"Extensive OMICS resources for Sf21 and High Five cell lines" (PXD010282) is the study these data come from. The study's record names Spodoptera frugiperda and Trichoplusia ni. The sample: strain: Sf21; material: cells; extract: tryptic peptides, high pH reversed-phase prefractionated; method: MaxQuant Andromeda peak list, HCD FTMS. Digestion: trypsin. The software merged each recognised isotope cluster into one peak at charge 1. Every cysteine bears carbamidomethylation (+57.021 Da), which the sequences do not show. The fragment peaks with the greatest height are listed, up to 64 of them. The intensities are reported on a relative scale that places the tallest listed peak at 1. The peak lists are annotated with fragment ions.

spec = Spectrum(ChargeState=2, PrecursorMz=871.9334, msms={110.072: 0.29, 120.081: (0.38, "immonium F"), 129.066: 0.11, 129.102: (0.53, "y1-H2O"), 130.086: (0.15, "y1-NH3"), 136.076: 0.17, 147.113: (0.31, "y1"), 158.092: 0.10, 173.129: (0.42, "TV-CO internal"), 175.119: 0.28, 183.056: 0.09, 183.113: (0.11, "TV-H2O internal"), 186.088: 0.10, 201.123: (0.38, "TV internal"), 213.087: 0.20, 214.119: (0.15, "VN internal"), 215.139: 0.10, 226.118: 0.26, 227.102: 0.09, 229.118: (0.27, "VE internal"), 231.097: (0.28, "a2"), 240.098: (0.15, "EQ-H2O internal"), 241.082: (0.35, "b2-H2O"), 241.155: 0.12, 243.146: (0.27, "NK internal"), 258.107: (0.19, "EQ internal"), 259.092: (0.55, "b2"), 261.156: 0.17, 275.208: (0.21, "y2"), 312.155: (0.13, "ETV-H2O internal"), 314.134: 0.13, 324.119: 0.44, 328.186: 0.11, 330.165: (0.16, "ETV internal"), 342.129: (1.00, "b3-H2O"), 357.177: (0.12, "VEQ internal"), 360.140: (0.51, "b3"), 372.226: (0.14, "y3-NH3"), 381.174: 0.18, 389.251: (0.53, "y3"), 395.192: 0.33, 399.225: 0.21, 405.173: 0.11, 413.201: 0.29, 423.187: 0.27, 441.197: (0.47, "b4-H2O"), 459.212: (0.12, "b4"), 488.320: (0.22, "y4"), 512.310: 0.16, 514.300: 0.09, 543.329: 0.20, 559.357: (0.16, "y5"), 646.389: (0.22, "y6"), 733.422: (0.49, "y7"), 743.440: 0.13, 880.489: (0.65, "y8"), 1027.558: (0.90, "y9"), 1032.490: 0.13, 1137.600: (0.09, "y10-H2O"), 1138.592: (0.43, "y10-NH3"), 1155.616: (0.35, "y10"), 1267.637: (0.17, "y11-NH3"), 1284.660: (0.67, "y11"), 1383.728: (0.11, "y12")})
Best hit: EETVEQFFSSAVNKK 99%
PTMs: none; Calculated monoisotopic mass: 1741.8523 Da; Precursor error: -0.0 ppm; Intensity explained: 72%; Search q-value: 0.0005; Measured neutral mass: 1741.852 Da; Stretches of unproven order: none